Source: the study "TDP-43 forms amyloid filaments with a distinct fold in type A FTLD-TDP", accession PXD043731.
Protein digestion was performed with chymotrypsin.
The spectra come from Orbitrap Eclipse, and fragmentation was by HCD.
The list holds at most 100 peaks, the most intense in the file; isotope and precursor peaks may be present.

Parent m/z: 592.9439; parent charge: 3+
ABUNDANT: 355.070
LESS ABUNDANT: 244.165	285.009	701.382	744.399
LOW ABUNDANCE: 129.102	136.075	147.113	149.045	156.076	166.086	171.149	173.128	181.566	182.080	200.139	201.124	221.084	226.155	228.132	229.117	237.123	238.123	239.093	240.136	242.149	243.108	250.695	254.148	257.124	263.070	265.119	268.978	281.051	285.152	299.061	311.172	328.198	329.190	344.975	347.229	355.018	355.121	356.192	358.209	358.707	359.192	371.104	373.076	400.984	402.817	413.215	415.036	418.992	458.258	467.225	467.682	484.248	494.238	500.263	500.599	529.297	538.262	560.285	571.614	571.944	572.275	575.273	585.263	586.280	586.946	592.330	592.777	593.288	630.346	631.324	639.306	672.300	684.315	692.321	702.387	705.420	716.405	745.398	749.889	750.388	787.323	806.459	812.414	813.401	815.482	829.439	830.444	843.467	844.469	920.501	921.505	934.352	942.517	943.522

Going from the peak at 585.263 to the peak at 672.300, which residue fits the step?
A difference of 87.037 is observed; it matches serine (S), residue mass 87.032.

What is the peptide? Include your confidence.
- ASGRTTGIVM[+15.9949]DSGDGVTH 0.99

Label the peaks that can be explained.
y1 = 156.076; b5²⁺ = 237.123; y2 = 257.124; y3 = 356.192; y4 = 413.215; y9²⁺ = 467.682; parent-CH4SO³⁺ = 571.614; parent-CH4SO³⁺ iso1 = 571.944; parent-CH4SO³⁺ iso2 = 572.275; y6 = 585.263; parent-H2O³⁺ = 586.946; b7 = 631.324; y7 = 672.300; a8 = 716.405; b8 = 744.399; b8 iso1 = 745.398; y8 = 787.323; b9 = 843.467; b9 iso1 = 844.469; y9 = 934.352

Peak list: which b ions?
b5, b7, b8 and b9.

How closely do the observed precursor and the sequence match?
Referenced to the computed m/z of 592.9442, the error is -0.5 ppm.

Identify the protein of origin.
Actin, cytoplasmic 2 (ACTG1, P63261), residues 144 to 161 (other genes whose proteins hold it: 2).

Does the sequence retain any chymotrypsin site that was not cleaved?
It has none.